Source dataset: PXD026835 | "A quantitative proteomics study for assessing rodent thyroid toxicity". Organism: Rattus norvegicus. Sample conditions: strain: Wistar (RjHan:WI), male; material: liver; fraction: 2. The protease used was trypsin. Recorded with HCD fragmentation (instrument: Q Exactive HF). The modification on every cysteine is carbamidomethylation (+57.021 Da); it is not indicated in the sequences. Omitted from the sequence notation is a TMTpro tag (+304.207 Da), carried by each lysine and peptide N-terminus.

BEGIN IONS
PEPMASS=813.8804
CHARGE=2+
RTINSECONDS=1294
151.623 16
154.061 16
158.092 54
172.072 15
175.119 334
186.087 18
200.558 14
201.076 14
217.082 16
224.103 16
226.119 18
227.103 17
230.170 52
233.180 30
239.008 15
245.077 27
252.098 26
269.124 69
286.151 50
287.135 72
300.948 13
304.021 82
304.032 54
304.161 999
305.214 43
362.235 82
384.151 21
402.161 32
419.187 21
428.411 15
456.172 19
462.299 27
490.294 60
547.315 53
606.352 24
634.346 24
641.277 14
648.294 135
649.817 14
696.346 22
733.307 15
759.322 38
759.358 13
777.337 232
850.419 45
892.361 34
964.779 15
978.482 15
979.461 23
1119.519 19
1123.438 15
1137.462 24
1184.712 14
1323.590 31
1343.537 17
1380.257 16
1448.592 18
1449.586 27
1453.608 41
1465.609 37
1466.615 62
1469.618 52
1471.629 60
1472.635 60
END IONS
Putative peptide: GQGSTDEGTADER
Confidence: 99%
Modifications: only the fixed ones
Elemental formula: C57[13C]7H104N18[15N]2O29
Error: +0.5 ppm
Explained intensity: 71%
From protein: Lysosome membrane protein 2 (Scarb2, P27615)
Taxon: Rattus norvegicus
Residues whose order the peaks leave open: G8-A10
Peak identities: y1 = 175.12; y2 = 304.16; y3 = 419.19; y6 = 648.29; y7 = 777.34; y8 = 892.36; y11 = 1137.46; b1 = 362.24; b2 = 490.29; b3 = 547.32; b4 = 634.35; b6 = 850.42; b7 = 979.46; b11 = 1323.59; y1-NH3 = 158.09; y2-H2O = 286.15; y2-NH3 = 287.14; y3-NH3 = 402.16; y7-H2O = 759.32; b9-H2O = 1119.52; a2 = 462.30; a4 = 606.35; internal QG = 186.09; internal TD = 217.08; internal DE = 245.08; intact tag = 305.21